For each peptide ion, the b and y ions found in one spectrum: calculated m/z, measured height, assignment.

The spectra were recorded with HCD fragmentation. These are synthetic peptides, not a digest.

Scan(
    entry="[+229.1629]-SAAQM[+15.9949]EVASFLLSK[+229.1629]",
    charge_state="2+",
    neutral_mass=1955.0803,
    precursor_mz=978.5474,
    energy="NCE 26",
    mz_values=[1639.893, 1580.819, 1568.856, 1497.818, 1493.787, 1380.703, 1369.760, 1267.619, 1222.724, 1120.551, 1093.682, 1033.519, 994.613, 962.481, 923.576, 863.413, 836.544, 734.370, 689.476, 587.335, 576.392, 463.308, 459.276, 388.239, 376.276, 317.202],
    intensity_values=[60, 80, 100, 110, 180, 190, 110, 120, 180, 160, 300, 350, 609, 490, 559, 330, 260, 220, 410, 509, 559, 999, 569, 460, 699, 360],
    annotation=["y13", "b13", "y12", "y11", "b12", "b11", "y10", "b10", "y9", "b9", "y8", "b8", "y7", "b7", "y6", "b6", "y5", "b5", "y4", "b4", "y3", "y2", "b3", "b2", "y1", "b1"]
)

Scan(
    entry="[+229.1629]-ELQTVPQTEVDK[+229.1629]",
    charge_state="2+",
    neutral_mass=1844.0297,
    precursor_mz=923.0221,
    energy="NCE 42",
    mz_values=[1144.641, 1045.573, 948.520, 820.461, 800.472, 719.414, 701.403, 600.355, 590.371, 491.303, 472.297, 376.276, 359.213],
    intensity_values=[20, 230, 20, 90, 130, 60, 490, 669, 140, 210, 440, 939, 999],
    annotation=["y8", "y7", "y6", "y5", "b5", "y4", "b4", "b3", "y3", "y2", "b2", "y1", "b1"]
)

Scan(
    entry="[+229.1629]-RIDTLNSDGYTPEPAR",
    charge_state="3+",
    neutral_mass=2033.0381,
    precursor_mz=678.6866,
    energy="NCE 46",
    mz_values=[1201.637, 1144.616, 942.557, 890.437, 828.514, 715.430, 614.382, 601.322, 572.812, 569.304, 515.298, 472.251, 471.782, 414.761, 386.271, 358.219, 343.209, 307.695, 285.156, 246.156, 193.639, 175.119],
    intensity_values=[90, 100, 80, 150, 40, 50, 260, 150, 140, 400, 50, 90, 130, 30, 170, 140, 839, 999, 50, 50, 170, 929],
    annotation=["b9", "b8", "b6", "y8", "b5", "b4", "b3", "b9(2+)", "b8(2+)", "y5", "b7(2+)", "y4", "b6(2+)", "b5(2+)", "b1", "b4(2+)", "y3", "b3(2+)", "y5(2+)", "y2", "b1(2+)", "y1"]
)

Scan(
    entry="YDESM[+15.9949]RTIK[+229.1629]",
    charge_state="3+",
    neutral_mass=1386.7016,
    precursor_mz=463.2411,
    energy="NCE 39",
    mz_values=[612.826, 590.407, 555.313, 490.792, 489.360, 447.276, 376.276, 373.758, 279.098],
    intensity_values=[999, 375, 666, 416, 333, 83, 958, 166, 333],
    annotation=["y8(2+)", "y3", "y7(2+)", "y6(2+)", "y2", "y5(2+)", "y1", "y4(2+)", "b2"]
)

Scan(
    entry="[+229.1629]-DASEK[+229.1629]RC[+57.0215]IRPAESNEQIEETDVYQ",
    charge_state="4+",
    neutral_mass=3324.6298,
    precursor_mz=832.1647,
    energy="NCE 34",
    mz_values=[1351.184, 1286.663, 1222.142, 1165.600, 1101.571, 1060.527, 1037.049, 1006.173, 980.028, 973.150, 936.512, 934.808, 901.125, 858.111, 815.097, 787.945, 777.402, 734.716, 691.702, 653.688, 653.353, 632.309, 624.677, 573.338, 525.633, 503.266, 416.234, 345.197, 310.140, 147.076],
    intensity_values=[10, 20, 10, 90, 60, 20, 20, 60, 10, 719, 30, 50, 170, 320, 170, 40, 709, 420, 70, 20, 20, 100, 60, 20, 10, 20, 20, 150, 729, 999],
    annotation=["b19(2+)", "b18(2+)", "b17(2+)", "b16(2+)", "b15(2+)", "b23(3+)", "b14(2+)", "b22(3+)", "b13(2+)", "b21(3+)", "b12(2+)", "b20(3+)", "b19(3+)", "b18(3+)", "b17(3+)", "b9(2+)", "b16(3+)", "b15(3+)", "b14(3+)", "b13(3+)", "b7(2+)", "b4", "b12(3+)", "b6(2+)", "b9(3+)", "b3", "b2", "b1", "y2", "y1"]
)

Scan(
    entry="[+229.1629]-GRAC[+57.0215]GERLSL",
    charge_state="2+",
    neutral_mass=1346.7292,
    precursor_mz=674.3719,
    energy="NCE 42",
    mz_values=[905.451, 860.425, 834.414, 731.382, 674.361, 608.825, 565.309, 508.767, 488.319, 443.293, 430.716, 366.195, 287.192, 219.134, 132.102],
    intensity_values=[50, 67, 17, 13, 999, 109, 38, 155, 50, 33, 38, 8, 21, 75, 29],
    annotation=["y8", "b6", "y7", "b5", "b4", "b9(2+)", "b8(2+)", "b7(2+)", "y4", "b2", "b6(2+)", "b5(2+)", "b1", "y2", "y1"]
)

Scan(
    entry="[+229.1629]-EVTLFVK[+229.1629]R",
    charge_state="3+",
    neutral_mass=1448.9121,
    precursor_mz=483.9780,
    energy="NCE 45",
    mz_values=[1091.714, 992.645, 918.550, 891.598, 819.481, 778.514, 672.413, 631.445, 559.329, 546.361, 532.377, 496.826, 458.281, 446.303, 389.760, 359.213, 316.226, 266.692, 175.119],
    intensity_values=[50, 110, 60, 100, 240, 120, 490, 50, 939, 90, 50, 60, 639, 30, 40, 799, 40, 20, 999],
    annotation=["y7", "y6", "b6", "y5", "b5", "y4", "b4", "y3", "b3", "y7(2+)", "y2", "y6(2+)", "b2", "y5(2+)", "y4(2+)", "b1", "y3(2+)", "y2(2+)", "y1"]
)

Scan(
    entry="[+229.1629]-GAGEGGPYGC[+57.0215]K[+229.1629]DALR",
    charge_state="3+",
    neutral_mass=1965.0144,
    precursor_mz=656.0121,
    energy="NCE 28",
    mz_values=[1048.577, 918.452, 896.459, 840.422, 839.917, 804.904, 804.398, 776.393, 755.389, 746.885, 711.872, 683.361, 658.336, 654.850, 601.314, 544.293, 524.792, 496.281, 474.267, 416.266, 415.250, 359.240, 358.229, 288.203, 287.192, 175.119],
    intensity_values=[30, 50, 360, 240, 220, 689, 999, 30, 30, 80, 360, 50, 400, 120, 70, 230, 40, 30, 50, 40, 50, 849, 90, 40, 70, 529],
    annotation=["y7", "b8", "b14(2+)", "y14(2+)", "b13(2+)", "y13(2+)", "b12(2+)", "y12(2+)", "b7", "b11(2+)", "y11(2+)", "y10(2+)", "b6", "y9(2+)", "b5", "b4", "y7(2+)", "y6(2+)", "y4", "y5(2+)", "b3", "y3", "b2", "y2", "b1", "y1"]
)

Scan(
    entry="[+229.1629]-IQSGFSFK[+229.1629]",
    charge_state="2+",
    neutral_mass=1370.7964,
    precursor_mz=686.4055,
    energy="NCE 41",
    mz_values=[1029.557, 996.535, 901.498, 849.467, 814.466, 762.435, 757.445, 615.366, 610.376, 558.345, 523.344, 471.313, 376.276, 343.254],
    intensity_values=[420, 90, 490, 320, 320, 350, 190, 390, 559, 270, 440, 709, 709, 999],
    annotation=["y7", "b7", "y6", "b6", "y5", "b5", "y4", "b4", "y3", "b3", "y2", "b2", "y1", "b1"]
)

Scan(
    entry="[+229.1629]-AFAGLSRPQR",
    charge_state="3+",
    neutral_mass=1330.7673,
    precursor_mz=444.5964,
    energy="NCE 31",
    mz_values=[813.469, 776.450, 689.418, 579.335, 576.334, 519.313, 516.291, 515.306, 466.779, 448.276, 442.757, 407.238, 400.230, 378.727, 322.185, 303.178, 301.207, 278.669, 200.619, 175.119],
    intensity_values=[20, 70, 210, 559, 999, 210, 220, 40, 300, 300, 50, 30, 629, 20, 60, 20, 120, 20, 90, 460],
    annotation=["y7", "b6", "b5", "b9(2+)", "b4", "b3", "y9(2+)", "b8(2+)", "b7(2+)", "b2", "y8(2+)", "y7(2+)", "y3", "y6(2+)", "y5(2+)", "y2", "b1", "y4(2+)", "y3(2+)", "y1"]
)

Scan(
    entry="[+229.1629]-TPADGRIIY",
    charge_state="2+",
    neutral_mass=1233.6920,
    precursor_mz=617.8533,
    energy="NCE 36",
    mz_values=[904.489, 807.436, 736.399, 671.356, 621.372, 614.335, 527.316, 499.308, 470.774, 414.232, 331.218, 295.165, 182.081],
    intensity_values=[769, 60, 60, 60, 999, 579, 70, 130, 110, 340, 430, 60, 60],
    annotation=["y8", "y7", "y6", "b5", "y5", "b4", "b8(2+)", "b3", "b7(2+)", "b6(2+)", "b1", "y2", "y1"]
)

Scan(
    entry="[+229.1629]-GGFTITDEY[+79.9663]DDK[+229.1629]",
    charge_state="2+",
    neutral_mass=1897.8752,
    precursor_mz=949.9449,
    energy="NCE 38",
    mz_values=[1523.614, 1408.608, 1307.561, 1194.476, 1093.429, 1050.531, 978.402, 921.488, 849.359, 806.461, 705.413, 606.330, 592.329, 491.303, 376.276, 344.213, 287.192],
    intensity_values=[70, 90, 30, 100, 70, 100, 120, 440, 70, 120, 230, 70, 470, 619, 999, 150, 130],
    annotation=["b11", "y9", "y8", "y7", "y6", "b8", "y5", "b7", "y4", "b6", "b5", "y3", "b4", "y2", "y1", "b2", "b1"]
)

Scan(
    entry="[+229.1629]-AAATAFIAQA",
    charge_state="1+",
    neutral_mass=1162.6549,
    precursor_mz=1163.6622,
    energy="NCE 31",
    mz_values=[1074.615, 946.556, 875.519, 762.435, 615.366, 544.329, 443.282, 372.244, 301.207, 289.151, 218.114],
    intensity_values=[140, 340, 569, 999, 619, 330, 230, 170, 110, 10, 10],
    annotation=["b9", "b8", "b7", "b6", "b5", "b4", "b3", "b2", "b1", "y3", "y2"]
)